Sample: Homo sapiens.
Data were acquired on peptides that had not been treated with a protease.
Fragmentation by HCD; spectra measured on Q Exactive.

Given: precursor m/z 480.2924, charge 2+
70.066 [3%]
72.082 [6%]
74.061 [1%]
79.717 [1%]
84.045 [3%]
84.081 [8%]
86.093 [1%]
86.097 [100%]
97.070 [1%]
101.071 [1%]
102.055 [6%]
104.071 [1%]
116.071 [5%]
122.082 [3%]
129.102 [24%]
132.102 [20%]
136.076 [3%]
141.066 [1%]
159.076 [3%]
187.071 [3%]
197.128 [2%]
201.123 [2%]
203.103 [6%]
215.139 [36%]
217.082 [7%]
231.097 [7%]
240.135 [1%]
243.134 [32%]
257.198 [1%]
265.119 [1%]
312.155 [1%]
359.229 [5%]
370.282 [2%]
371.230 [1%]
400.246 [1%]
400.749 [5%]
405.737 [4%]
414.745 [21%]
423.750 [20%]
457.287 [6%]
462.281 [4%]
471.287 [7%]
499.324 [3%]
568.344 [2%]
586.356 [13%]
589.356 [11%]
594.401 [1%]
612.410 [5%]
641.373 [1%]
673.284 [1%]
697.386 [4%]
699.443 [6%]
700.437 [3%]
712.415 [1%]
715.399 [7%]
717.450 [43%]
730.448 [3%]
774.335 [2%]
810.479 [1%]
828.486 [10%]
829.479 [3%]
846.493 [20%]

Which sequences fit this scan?
1. LEKKLSEL, 85%
2. LEKKLSEI, 10%

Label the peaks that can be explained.
E-H2O immonium at 84.045 | K-NH3 immonium at 84.081 | L/I immonium at 86.097 | E immonium at 102.055 | y1 at 132.102 | int. LS at 201.123 | a2 at 215.139 | int. SE at 217.082 | b2 at 243.134 | int. KK at 257.198 | y6++ at 359.229 | int. KKL at 370.282 | b3 at 371.230 | b7-H2O++ at 405.737 | b7++ at 414.745 | y7++ at 423.750 | precursor-H2O++ at 471.287 | b4 at 499.324 | y5 at 589.356 | b5-H2O at 594.401 | b5 at 612.410 | b6 at 699.443 | y6 at 717.450 | b7-H2O at 810.479 | b7 at 828.486 | y7 at 846.493

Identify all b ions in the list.
b2, b3, b4, b5, b6 and b7.

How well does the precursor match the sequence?
Taking 480.2922 as the calculated m/z, the error equals +0.4 ppm.

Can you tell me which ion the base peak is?
The m/z 86.097 peak is L/I immonium, meaning the immonium ion of leucine or isoleucine.